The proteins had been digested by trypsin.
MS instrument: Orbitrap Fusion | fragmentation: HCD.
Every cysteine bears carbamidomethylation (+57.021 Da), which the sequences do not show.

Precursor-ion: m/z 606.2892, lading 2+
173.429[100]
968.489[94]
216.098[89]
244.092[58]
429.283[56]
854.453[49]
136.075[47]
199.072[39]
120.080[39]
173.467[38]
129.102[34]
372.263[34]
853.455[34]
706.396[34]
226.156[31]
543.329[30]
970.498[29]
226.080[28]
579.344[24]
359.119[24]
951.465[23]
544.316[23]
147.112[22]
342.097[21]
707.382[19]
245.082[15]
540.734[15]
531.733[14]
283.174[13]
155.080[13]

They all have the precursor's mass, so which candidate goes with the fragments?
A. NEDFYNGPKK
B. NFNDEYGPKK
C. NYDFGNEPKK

Final answer: A, NEDFYNGPKK.

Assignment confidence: secure
Fragment matches: 968.49 -> y8 | 216.10 -> a2 | 244.09 -> b2 | 429.28 -> y4 | 136.08 -> imm. Y | 120.08 -> imm. F | 129.10 -> y1-H2O | 372.26 -> y3 | 853.46 -> y7 | 706.40 -> y6 | 226.16 -> int PK | 543.33 -> y5 | 226.08 -> b2-H2O | 359.12 -> b3 | 951.47 -> y8-NH3 | 147.11 -> y1 | 342.10 -> b3-NH3 | 283.17 -> int GPK | 155.08 -> int GP